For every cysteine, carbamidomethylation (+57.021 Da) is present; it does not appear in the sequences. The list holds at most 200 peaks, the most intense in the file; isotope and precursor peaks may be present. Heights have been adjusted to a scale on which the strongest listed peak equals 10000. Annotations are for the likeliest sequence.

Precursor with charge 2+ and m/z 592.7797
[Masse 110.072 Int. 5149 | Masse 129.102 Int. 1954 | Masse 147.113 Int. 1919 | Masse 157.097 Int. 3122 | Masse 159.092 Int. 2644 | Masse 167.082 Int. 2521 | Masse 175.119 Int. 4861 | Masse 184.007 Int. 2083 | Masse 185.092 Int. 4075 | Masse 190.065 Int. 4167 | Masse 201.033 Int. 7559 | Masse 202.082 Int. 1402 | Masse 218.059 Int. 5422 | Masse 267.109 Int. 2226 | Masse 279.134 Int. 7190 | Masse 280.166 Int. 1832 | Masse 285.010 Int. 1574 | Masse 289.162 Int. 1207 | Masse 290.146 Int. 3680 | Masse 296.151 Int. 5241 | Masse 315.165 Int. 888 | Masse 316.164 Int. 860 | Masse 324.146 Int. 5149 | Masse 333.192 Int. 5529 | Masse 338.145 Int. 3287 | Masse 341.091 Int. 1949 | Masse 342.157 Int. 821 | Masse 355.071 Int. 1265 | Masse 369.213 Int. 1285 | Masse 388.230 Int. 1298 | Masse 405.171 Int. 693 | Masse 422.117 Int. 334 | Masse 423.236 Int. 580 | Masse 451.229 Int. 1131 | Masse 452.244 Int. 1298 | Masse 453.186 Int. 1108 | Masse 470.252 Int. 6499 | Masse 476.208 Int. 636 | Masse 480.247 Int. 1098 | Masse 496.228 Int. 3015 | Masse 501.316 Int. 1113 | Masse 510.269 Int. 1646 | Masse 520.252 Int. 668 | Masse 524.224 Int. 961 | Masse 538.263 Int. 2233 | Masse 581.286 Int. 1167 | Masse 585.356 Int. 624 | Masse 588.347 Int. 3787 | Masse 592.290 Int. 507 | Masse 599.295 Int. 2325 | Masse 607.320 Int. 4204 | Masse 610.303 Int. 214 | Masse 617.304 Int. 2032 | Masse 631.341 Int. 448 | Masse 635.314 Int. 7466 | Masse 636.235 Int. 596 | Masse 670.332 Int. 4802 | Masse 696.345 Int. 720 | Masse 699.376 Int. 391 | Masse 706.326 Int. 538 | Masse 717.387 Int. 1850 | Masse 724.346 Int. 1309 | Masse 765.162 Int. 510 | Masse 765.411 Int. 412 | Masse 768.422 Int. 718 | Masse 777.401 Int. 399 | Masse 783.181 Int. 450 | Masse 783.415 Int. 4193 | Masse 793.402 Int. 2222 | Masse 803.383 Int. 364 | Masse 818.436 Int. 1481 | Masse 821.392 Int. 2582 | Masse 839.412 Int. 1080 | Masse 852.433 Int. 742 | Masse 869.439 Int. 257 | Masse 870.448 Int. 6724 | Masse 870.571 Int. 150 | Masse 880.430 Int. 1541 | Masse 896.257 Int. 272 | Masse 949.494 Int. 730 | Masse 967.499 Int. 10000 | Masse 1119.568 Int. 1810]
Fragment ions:
| m/z | ion |
|---|---|
| 147.11 | y(1) +K |
| 333.19 | y(2) +W |
| 470.25 | y(3) +H |
| 599.30 | y(4) +E |
| 670.33 | y(5) +A |
| 783.42 | y(6) +L |
| 870.45 | y(7) +S |
| 967.50 | y(8) +P |
| 218.06 | b(2) +GC |
| 129.10 | y(1)-H2O |
| 316.16 | y(2)-NH3 |
| 452.24 | y(3)-H2O |
| 581.29 | y(4)-H2O |
| 765.41 | y(6)-H2O |
| 852.43 | y(7)-H2O |
| 949.49 | y(8)-H2O |
| 190.07 | a(2) |
| 338.15 | internal AEH |
| 369.21 | internal PSLA |
| 451.23 | internal LAEH |
| 453.19 | internal EHW |
| 524.22 | internal AEHW |
| 635.31 | internal PSLAEH |
| 110.07 | imm H |
| 159.09 | imm W |
Interpretation: GCPSLAEHWK
P(correct): 0.99
Elemental formula: C52H77N15O15S; Theoretical neutral mass: 1183.5444 Da; Precursor error: +0.4 ppm; Explained intensity: 44%; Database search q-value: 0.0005; Source protein: Microsomal triglyceride transfer protein large subunit (Mttp, O08601); Protein positions: 300-309; Protein's organism: Mus musculus; Residues the ladder does not order: G1-C2

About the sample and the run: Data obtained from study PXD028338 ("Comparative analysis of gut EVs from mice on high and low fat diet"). Species of origin: Mus musculus. Small intestine cultured overnight in EV-depleted RPMI; EVs isolated from the conditioned medium by differential ultracentrifugation and sucrose cushion; FASP trypsin digestion; nano-LC C18 Orbitrap positive-mode data-dependent top-15 HCD MS/MS. The enzyme used for digestion was trypsin. Data were collected on Q Exactive HF.